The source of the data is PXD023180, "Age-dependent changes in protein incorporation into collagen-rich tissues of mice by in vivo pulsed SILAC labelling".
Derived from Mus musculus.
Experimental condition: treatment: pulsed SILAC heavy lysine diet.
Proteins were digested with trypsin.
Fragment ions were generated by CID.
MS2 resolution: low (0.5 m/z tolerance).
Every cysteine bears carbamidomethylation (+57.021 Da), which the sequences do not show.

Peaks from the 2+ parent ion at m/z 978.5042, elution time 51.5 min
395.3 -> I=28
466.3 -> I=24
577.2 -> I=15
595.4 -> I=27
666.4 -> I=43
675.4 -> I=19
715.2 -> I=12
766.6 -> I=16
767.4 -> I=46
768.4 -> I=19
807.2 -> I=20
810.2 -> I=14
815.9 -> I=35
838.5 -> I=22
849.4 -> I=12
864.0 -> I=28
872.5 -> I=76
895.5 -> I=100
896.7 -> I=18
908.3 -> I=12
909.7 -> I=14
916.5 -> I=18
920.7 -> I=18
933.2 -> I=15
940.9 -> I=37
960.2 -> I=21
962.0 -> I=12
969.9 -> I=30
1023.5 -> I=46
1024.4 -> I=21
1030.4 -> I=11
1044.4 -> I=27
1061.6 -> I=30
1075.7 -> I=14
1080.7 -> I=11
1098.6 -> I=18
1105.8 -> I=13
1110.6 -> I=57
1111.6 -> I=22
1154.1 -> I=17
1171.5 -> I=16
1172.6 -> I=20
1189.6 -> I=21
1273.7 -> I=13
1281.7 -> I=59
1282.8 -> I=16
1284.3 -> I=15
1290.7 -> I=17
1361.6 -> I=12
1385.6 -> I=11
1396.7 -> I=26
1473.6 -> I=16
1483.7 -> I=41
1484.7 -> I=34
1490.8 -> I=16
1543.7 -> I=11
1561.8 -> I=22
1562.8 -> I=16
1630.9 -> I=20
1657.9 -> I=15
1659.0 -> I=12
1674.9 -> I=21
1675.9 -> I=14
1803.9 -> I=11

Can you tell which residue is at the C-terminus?
That is lysine (K).

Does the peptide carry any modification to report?
Yes, report a heavy SILAC label on K19.

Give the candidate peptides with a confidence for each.
VLLFSDGNSQGATAEAIEK(+6), 0.99

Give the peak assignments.
y3	395.3
y4	466.3
y5	595.4
y6	666.4
b6	675.4
y7	767.4
y7 iso1	768.4
y16 2+	815.9
y8	838.5
y17 2+	872.5
y9	895.5
y9 iso1	896.7
b9-NH3	916.5
y10	1023.5
y10 iso1	1024.4
b10-NH3	1044.4
b10	1061.6
y11	1110.6
y11 iso1	1111.6
b12-H2O	1171.5
b12-NH3	1172.6
b12	1189.6
b13-NH3	1273.7
y13	1281.7
y13 iso1	1282.8
b13	1290.7
b14	1361.6
y14	1396.7
b15-NH3	1473.6
y15	1483.7
y15 iso1	1484.7
b15	1490.8
b16-H2O	1543.7
b16	1561.8
b16 iso1	1562.8
y16	1630.9
b17-NH3	1657.9
b17-NH3 iso1	1659.0
b17	1674.9
b17 iso1	1675.9
b18	1803.9

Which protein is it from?
Collagen alpha-1(VI) chain (Col6a1, Q04857), residues 936 to 954.